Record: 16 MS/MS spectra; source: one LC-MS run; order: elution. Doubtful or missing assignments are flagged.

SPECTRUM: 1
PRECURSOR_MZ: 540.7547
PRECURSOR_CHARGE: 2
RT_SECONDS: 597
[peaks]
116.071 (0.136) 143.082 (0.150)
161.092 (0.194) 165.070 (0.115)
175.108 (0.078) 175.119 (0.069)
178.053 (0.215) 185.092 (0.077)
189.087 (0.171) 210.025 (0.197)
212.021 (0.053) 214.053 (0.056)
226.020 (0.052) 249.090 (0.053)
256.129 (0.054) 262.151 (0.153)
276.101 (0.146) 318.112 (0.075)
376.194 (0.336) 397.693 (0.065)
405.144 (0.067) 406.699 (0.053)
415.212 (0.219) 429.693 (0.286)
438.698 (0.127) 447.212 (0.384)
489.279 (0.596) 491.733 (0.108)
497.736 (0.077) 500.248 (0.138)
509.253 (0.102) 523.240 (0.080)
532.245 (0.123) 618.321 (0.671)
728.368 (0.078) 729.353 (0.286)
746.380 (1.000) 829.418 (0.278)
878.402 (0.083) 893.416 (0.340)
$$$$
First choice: TTALNNM(ox)DGK
Chance of being right: 60%
Measured neutral mass: 1079.495 Da
Fragment annotation:
ion	m/z
a2+	175.108
b2-H2O+	185.092
b3-H2O+	256.129
p-NH3++	532.245
y8+	878.402

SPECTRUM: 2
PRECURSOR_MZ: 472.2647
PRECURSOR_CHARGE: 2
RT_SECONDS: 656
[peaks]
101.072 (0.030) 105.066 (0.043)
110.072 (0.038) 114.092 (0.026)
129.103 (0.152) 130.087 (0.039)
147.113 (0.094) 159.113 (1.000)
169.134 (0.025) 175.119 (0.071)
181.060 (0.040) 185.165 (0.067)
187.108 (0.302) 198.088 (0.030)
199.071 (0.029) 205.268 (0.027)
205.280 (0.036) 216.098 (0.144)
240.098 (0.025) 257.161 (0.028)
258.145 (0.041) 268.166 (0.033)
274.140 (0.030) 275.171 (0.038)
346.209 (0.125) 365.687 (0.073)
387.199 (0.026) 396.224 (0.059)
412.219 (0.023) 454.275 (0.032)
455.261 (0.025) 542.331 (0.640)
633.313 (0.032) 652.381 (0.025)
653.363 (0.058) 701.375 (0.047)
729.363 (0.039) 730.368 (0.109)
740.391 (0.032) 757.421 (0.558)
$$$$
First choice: SVSQPVAQK
Chance of being right: 99%
Theoretical neutral mass: 942.5134 Da
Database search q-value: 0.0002
Measured neutral mass: 942.515 Da
Fragment annotation:
ion	m/z
Imm-Q	101.072
y1-H2O+	129.103
y1-NH3+	130.087
y1+	147.113
a2+	159.113
b2+	187.108
SQ-H2O internal	198.088
SQ internal	216.098
y2-H2O+	257.161
y2-NH3+	258.145
PVA internal	268.166
b3+	274.140
y2+	275.171
y3+	346.209
QPVA internal	396.224
VSQP internal	412.219
y5+	542.331
y6-NH3+	653.363
y7-NH3+	740.391
y7+	757.421

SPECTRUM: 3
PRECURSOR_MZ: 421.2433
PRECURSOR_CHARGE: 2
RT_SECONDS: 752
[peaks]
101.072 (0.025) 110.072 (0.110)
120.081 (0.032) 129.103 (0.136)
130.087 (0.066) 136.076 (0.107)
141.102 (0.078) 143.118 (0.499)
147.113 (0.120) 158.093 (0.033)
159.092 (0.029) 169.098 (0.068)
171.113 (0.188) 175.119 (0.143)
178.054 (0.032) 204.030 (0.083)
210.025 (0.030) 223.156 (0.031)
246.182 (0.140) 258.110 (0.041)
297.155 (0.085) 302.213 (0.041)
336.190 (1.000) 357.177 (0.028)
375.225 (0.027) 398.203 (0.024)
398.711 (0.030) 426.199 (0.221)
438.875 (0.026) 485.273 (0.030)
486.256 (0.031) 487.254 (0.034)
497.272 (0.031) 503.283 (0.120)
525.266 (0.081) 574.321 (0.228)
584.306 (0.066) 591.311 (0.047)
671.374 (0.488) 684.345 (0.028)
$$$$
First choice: AVPAQEVK
Chance of being right: 99%
Theoretical neutral mass: 840.4705 Da
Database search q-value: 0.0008
Measured neutral mass: 840.472 Da
Fragment annotation:
ion	m/z
Imm-Q	101.072
y1-H2O+	129.103
y1-NH3+	130.087
PA-CO internal	141.102
a2+	143.118
y1+	147.113
PA internal	169.098
b2+	171.113
y2+	246.182
QE internal	258.110
PAQ internal	297.155
y6++	336.190
QEV internal	357.177
y3+	375.225
PAQE internal	426.199
y4-H2O+	485.273
y4-NH3+	486.256
y4+	503.283
PAQEV internal	525.266
y5+	574.321
y6+	671.374

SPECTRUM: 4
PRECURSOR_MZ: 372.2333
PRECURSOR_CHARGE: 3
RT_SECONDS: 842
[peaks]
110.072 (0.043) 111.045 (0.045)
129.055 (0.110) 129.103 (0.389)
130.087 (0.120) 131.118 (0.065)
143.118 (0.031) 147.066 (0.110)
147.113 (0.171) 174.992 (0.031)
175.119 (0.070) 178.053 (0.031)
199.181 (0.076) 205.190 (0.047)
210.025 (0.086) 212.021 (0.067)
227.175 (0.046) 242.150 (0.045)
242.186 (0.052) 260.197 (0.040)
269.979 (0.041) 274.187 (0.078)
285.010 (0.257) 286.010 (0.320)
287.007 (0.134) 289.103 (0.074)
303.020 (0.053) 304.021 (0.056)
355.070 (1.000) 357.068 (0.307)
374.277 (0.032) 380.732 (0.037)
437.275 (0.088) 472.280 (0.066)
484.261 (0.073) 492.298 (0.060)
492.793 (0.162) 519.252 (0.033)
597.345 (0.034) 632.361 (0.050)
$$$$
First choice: LQLKEEVKK
Chance of being right: 99%
Theoretical neutral mass: 1113.6758 Da
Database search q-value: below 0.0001
Measured neutral mass: 1113.678 Da
Fragment annotation:
ion	m/z
y1-H2O+	129.103
y1-NH3+	130.087
y1+	147.113
b2+	242.150
y3+	374.277
y6++	380.732
y7++	437.275
y8-H2O++	492.298
y8-NH3++	492.793
y5+	632.361

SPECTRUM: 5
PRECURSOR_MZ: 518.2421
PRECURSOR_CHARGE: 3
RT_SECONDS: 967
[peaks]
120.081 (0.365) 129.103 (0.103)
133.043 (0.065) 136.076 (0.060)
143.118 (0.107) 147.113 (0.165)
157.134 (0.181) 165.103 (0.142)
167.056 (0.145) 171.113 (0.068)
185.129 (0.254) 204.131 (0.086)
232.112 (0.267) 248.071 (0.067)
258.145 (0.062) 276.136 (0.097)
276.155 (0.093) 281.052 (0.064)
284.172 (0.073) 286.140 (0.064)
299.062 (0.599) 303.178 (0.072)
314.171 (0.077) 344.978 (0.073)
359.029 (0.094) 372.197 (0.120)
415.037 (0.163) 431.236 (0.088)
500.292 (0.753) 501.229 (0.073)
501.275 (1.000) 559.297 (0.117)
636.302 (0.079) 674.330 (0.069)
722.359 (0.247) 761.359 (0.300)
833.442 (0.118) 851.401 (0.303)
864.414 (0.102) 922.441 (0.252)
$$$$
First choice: C(cam)VSC(cam)NVSVDKEQK
Chance of being right: 60%
Also possible: DGNGTTSGVGTGSSVEK 10%
More than one sequence is compatible with the scan.
Measured neutral mass: 1551.704 Da
Fragment annotation under the best match:
ion	m/z
y1-H2O+	129.103
a1+	133.043
y1+	147.113
a2+	232.112
y2-NH3+	258.145
y7+	833.442

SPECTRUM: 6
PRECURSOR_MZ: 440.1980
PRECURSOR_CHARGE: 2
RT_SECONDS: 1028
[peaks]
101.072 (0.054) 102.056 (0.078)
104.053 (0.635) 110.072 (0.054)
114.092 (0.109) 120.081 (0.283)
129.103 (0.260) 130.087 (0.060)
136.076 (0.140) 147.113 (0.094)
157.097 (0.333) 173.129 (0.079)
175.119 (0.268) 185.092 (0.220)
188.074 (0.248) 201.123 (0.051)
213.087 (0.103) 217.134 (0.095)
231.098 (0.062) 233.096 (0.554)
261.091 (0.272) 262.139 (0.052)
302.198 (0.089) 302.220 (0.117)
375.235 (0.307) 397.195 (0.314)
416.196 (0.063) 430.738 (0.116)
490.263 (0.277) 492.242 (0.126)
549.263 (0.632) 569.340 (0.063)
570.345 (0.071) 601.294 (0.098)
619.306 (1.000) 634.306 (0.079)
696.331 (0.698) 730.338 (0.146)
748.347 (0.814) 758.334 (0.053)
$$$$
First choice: MEEDSIR
Chance of being right: 98%
Theoretical neutral mass: 878.3804 Da
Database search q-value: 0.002
Measured neutral mass: 878.381 Da
Fragment annotation:
ion	m/z
Imm-E	102.056
Imm-M	104.053
SI-CO internal	173.129
y1+	175.119
SI internal	201.123
a2+	233.096
b2+	261.091
y3+	375.235
y4+	490.263
y5-H2O+	601.294
y5+	619.306
y6-H2O+	730.338
y6+	748.347

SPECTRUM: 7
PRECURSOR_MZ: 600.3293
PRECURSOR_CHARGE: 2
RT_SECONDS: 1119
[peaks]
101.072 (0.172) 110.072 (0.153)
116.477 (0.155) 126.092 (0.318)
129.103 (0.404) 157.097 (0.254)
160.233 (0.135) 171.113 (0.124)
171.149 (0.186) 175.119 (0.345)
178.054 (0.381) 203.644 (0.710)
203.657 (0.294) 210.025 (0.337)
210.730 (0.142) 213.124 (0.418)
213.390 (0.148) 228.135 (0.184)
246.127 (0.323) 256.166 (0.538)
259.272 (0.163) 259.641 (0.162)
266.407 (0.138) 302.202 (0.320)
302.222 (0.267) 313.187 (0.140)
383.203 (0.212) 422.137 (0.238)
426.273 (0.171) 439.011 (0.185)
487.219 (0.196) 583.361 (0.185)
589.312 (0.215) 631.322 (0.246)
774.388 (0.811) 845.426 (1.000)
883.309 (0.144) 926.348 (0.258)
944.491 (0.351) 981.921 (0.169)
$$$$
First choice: GVVVAGQSQAGAR
Chance of being right: 99%
Theoretical neutral mass: 1198.6418 Da
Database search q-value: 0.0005
Measured neutral mass: 1198.644 Da
Fragment annotation:
ion	m/z
Imm-Q	101.072
a2+	129.103
b2+	157.097
y1+	175.119
VAG internal	228.135
b3+	256.166
b5+	426.273
y6+	589.312
y8+	774.388
y9+	845.426
y10+	944.491

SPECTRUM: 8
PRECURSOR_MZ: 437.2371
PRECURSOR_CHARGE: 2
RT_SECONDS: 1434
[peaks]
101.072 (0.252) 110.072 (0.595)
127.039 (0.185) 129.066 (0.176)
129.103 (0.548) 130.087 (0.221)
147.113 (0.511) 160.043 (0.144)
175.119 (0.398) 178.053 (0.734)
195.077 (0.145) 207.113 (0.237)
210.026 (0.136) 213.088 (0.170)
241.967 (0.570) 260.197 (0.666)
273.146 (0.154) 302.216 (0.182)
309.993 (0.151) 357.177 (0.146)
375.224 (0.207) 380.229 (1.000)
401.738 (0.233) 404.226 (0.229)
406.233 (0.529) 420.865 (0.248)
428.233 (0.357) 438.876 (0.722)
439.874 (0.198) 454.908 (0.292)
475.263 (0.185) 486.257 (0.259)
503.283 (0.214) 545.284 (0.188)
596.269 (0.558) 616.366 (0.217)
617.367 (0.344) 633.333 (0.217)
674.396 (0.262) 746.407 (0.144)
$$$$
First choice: QELQDLK
Chance of being right: 99%
Theoretical neutral mass: 872.4603 Da
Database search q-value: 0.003
Measured neutral mass: 872.460 Da
Fragment annotation:
ion	m/z
a1+	101.072
y1-H2O+	129.103
y1-NH3+	130.087
y1+	147.113
y2+	260.197
LQD internal	357.177
y3+	375.224
p-H2O++	428.233
y4-NH3+	486.257
y4+	503.283
b5-H2O+	596.269
y5+	616.366

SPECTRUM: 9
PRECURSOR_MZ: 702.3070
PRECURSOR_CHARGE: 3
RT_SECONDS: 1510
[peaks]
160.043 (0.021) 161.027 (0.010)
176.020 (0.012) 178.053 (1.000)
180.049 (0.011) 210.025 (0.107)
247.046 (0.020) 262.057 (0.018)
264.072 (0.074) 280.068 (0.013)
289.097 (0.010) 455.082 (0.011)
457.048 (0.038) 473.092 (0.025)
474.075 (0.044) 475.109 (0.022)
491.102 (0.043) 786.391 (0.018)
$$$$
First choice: C(cam)QEAQNGSESEVWTHQSK
Chance of being right: 60%
Measured neutral mass: 2103.899 Da
Fragment annotation:
ion	m/z
b2+	289.097
y6+	786.391

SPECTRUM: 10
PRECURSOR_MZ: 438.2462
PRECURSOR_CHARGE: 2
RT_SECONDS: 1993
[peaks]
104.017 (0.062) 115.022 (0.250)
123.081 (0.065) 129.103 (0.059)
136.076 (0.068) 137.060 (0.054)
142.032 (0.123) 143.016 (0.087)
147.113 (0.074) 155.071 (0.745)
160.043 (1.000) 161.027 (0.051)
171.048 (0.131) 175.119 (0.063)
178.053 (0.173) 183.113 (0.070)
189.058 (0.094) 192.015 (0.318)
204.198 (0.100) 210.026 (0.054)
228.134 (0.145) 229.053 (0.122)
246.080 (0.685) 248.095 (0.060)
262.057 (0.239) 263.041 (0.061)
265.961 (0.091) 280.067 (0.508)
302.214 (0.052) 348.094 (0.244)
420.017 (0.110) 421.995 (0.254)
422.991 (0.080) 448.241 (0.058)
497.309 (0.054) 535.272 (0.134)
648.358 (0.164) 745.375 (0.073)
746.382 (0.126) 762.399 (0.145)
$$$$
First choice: LNISDSVK
Chance of being right: 90%
Theoretical neutral mass: 874.4760 Da
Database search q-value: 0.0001
Measured neutral mass: 874.478 Da
Fragment annotation:
ion	m/z
y1-H2O+	129.103
y1+	147.113
b2+	228.134
y4+	448.241
y5+	535.272
y6+	648.358
y7-NH3+	745.375
y7+	762.399

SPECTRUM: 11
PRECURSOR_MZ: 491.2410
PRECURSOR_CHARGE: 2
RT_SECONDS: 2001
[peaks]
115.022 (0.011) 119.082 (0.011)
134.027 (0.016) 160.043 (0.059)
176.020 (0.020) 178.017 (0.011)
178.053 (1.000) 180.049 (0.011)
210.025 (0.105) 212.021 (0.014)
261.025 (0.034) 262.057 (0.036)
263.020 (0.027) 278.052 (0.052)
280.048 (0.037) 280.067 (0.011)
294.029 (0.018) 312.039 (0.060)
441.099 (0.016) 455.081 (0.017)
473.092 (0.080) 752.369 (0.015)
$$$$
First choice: TQMEMLTK
Chance of being right: 60%
Measured neutral mass: 980.467 Da
Fragment annotation:
ion	m/z
y6+	752.369

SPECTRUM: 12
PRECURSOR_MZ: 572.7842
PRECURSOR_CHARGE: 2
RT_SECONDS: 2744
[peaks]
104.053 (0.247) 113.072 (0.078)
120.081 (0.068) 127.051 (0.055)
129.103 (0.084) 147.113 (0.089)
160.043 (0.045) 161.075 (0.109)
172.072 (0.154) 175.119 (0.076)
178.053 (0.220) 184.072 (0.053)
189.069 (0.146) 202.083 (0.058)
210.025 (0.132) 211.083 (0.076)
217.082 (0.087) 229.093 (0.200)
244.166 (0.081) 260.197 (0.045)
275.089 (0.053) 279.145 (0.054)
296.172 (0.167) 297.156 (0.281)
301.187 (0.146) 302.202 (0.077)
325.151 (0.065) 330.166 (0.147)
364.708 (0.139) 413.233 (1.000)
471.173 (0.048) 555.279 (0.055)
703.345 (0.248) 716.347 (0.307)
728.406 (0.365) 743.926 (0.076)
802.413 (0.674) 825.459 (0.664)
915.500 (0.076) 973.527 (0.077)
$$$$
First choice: GMMPPLNTQR
Chance of being right: 90%
Theoretical neutral mass: 1143.5529 Da
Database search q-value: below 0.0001
Measured neutral mass: 1143.554 Da
Fragment annotation:
ion	m/z
Imm-M	104.053
a2+	161.075
y1+	175.119
b2+	189.069
y6++	364.708
y7++	413.233
y6+	728.406
y7+	825.459

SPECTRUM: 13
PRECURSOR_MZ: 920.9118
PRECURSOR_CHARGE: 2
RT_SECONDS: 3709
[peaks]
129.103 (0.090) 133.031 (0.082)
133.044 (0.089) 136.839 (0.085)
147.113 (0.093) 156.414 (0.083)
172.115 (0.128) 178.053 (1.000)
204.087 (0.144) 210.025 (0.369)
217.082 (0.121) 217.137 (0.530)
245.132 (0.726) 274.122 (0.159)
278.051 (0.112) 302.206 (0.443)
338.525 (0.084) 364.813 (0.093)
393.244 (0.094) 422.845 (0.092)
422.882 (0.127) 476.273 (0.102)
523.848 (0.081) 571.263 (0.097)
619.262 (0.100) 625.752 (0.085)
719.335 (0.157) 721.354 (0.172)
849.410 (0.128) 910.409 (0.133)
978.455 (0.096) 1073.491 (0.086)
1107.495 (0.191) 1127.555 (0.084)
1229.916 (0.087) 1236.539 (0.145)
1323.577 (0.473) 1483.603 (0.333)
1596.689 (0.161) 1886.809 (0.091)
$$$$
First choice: MIIC(cam)SEEEQNMDLTK
Chance of being right: 99%
Theoretical neutral mass: 1839.8053 Da
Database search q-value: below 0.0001
Measured neutral mass: 1839.809 Da
Fragment annotation:
ion	m/z
y1-H2O+	129.103
Imm-C(cam)	133.044
y1+	147.113
SE internal	217.082
a2+	217.137
b2+	245.132
IC(cam) internal	274.122
y4+	476.273
y6+	721.354
y7+	849.410
y8+	978.455
y9+	1107.495
y10+	1236.539
y11+	1323.577
y12+	1483.603
y13+	1596.689

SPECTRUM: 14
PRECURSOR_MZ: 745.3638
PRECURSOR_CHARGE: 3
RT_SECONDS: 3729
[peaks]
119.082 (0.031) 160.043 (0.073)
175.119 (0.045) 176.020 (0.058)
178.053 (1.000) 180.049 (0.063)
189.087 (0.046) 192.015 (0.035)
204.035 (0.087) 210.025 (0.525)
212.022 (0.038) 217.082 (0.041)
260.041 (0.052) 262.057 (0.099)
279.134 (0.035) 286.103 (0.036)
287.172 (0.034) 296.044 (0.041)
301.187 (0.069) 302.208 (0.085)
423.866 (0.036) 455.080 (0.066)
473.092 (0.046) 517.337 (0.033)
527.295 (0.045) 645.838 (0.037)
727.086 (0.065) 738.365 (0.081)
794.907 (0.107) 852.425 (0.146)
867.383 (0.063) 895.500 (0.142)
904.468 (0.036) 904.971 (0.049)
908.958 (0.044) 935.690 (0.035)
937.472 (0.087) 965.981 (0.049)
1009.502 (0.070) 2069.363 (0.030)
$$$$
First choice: DTSGGIDLGEEQHPLGTPTPGR
Chance of being right: 90%
Theoretical neutral mass: 2233.0611 Da
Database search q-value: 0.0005
Measured neutral mass: 2233.070 Da
Fragment annotation:
ion	m/z
y1+	175.119
a2+	189.087
b2+	217.082
b3-H2O+	286.103
y5+	527.295
y14++	738.365
y15++	794.907
y16++	852.425
y9+	895.500
y17++	908.958
y18++	937.472
y19++	965.981
y20++	1009.502

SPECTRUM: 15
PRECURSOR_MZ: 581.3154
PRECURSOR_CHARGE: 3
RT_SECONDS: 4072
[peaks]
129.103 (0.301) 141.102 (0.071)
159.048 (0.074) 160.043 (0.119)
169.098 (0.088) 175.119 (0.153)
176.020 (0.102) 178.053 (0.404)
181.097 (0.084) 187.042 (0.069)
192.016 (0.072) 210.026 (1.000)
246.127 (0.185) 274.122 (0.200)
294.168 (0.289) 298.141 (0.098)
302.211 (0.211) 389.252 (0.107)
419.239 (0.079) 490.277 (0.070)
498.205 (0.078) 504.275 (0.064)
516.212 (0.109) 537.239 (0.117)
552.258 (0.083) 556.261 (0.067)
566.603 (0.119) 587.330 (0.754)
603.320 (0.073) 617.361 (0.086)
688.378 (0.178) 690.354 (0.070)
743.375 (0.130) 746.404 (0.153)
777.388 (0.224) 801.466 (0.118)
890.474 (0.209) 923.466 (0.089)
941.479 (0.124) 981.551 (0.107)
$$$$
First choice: KVPAESMPTLTPAFPR
Chance of being right: 90%
Theoretical neutral mass: 1740.9233 Da
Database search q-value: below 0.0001
Measured neutral mass: 1740.924 Da
Fragment annotation:
ion	m/z
y1+	175.119
y5++	294.168
PAE internal	298.141
y3+	419.239
y4+	490.277
PAESM internal	516.212
y5+	587.330
y6+	688.378
b7+	743.375
y7+	801.466
b9-H2O+	923.466
b9+	941.479
y9-H2O+	981.551

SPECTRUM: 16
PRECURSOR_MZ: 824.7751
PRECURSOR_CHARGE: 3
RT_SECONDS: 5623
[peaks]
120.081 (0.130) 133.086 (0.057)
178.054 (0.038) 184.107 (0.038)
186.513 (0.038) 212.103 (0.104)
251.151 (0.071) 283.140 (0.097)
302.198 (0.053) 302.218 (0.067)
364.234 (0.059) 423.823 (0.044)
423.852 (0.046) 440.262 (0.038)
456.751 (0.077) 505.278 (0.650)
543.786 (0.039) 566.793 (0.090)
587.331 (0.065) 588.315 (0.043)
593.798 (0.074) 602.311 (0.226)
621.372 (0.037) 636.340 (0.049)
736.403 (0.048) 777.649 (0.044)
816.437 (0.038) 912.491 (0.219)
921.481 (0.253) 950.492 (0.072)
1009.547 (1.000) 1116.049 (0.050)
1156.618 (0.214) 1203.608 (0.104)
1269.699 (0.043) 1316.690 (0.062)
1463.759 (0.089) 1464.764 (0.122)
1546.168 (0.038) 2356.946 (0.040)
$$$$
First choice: LHLSGIDANPNALFPPVEFPAPR
Chance of being right: 99%
Theoretical neutral mass: 2471.2961 Da
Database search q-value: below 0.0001
Measured neutral mass: 2471.303 Da
Fragment annotation:
ion	m/z
Imm-F	120.081
NP-CO internal	184.107
NP internal	212.103
b2+	251.151
ANP internal	283.140
b3+	364.234
y4+	440.262
y8++	456.751
y9++	505.278
b11++	566.793
y5+	587.331
b12-NH3++	593.798
b12++	602.311
b6+	621.372
b7+	736.403
y8+	912.491
b9+	921.481
y9+	1009.547
y10+	1156.618
b12+	1203.608
y11+	1269.699
b13+	1316.690
b14+	1463.759
b14+ 13C	1464.764

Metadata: Biological source: Homo sapiens. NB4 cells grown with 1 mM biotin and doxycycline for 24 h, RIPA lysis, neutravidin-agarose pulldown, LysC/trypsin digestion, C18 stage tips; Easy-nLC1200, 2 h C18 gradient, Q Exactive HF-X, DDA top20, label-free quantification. Experimental condition: strain: NB4; material: cells; extract: neutravidin pulldown of biotinylated proteins; method: BioID, label-free DDA, Q Exactive HF-X. The digestion used trypsin. Which fragmentation method? HCD.